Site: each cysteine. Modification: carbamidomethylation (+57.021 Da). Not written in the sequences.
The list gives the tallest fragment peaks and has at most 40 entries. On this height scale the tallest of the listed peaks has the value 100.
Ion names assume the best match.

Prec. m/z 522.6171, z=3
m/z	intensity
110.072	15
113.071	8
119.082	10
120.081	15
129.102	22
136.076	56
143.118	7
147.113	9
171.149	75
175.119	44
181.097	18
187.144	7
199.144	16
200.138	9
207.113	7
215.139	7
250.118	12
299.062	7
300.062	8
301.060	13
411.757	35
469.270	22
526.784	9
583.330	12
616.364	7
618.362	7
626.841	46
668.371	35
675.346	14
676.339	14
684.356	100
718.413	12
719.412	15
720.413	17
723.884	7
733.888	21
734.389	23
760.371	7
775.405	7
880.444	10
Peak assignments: 175.119 -> y1 +R, 411.757 -> y7^2, 469.270 -> y8^2 +D, 526.784 -> y9^2 +D, 583.330 -> y10^2 +L, 626.841 -> y11^2 +S, 684.356 -> y12^2 +D, 733.888 -> y13^2 +V, 199.144 -> b2 +VV, 675.346 -> y12-H2O^2, 171.149 -> a2, 110.072 -> immonium H, 734.389 -> y13^2+i
Candidates: {"VVDSLDDAVAHIRR": 0.99}
Monoisotopic mass: 1564.8322 Da
Precursor error: -1.7 ppm
Bond coverage: 8 of 13
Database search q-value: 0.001
From protein: Gamma-glutamyl phosphate reductase (proA, Q0RPF2)
Protein positions: 312-325
Protein's organism: Frankia alni
Order not fixed by the main ion series: A8-R13

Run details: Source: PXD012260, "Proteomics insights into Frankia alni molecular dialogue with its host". organism=Frankia alni ACN14a. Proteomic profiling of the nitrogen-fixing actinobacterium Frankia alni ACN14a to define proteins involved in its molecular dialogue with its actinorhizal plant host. The sample: strain: ACN14a. The protein sample was treated with trypsin for digestion. Recorded on Q Exactive.